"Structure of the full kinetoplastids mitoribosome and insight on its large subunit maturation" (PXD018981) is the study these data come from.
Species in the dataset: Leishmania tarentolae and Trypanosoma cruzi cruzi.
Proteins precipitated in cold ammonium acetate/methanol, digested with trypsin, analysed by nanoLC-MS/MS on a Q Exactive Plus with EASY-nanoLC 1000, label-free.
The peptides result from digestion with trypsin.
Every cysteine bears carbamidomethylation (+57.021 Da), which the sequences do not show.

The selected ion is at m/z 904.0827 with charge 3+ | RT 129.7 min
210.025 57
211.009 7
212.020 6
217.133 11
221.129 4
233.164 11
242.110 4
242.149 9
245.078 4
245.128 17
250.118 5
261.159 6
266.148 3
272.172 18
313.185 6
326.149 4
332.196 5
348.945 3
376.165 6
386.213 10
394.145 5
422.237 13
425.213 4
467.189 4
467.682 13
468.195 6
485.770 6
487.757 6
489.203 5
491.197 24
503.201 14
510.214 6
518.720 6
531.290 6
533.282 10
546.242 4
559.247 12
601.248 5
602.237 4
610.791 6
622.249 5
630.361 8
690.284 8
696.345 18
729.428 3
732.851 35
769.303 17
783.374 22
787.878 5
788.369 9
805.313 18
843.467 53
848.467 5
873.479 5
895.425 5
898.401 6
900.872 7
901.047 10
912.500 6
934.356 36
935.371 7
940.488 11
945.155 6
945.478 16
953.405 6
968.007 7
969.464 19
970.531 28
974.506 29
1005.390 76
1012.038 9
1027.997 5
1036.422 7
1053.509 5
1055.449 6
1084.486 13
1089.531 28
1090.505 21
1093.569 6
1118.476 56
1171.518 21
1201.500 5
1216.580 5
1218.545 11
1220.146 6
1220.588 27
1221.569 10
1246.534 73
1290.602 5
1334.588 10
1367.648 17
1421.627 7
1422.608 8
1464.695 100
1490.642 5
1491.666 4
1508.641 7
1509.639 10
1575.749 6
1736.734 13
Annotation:
- y7, 843.467
- y7++, 422.237
- y8 +M, 974.506
- y8++, 487.757
- y9 +D, 1089.531
- y10++ +M, 610.791
- y11 +F, 1367.648
- y12 +P, 1464.695
- y12++, 732.851
- b5, 559.247
- b6 +M, 690.284
- b7 +D, 805.313
- b8 +E, 934.356
- b8++, 467.682
- b9 +A, 1005.390
- b9++, 503.201
- b10 +L, 1118.476
- b11 +Q, 1246.534
- b13 +PF, 1490.642
- b15 +MD, 1736.734
- y13-H2O++, 787.878
- y13-NH3++, 788.369
- a11, 1218.545
- prec-NH3+++, 898.401
- internal-PF-CO, 217.133
- internal-LQ, 242.149
- internal-ED, 245.078
- internal-PF, 245.128
- internal-ALQ, 313.185
- internal-FMD, 394.145
- internal-PFMD, 491.197
Leading candidate: ARSEDMDEALQPFMDMPQSLKDR (prob. 99%)
Mods: none; Calculated monoisotopic mass: 2709.2197 Da; Precursor error: +2.4 ppm; Cleavages seen: 12 of 22; From protein: Chromosome passenger complex (CPC) protein INCENP N terminal (ECC02_001288, A0A7J6YFJ7); Taxon: Trypanosoma cruzi; Residues whose order the peaks leave open: A1-D5, P17-R23
Apparently also in the isolation window: STHVDDNPSTFSSYSDWSYFNPR [z=3] - y2 272.172, y3 386.213, b4 425.213, y4 533.282, y5 696.345, y6 783.374, y8 1084.486, y9 1171.518, y12 1508.641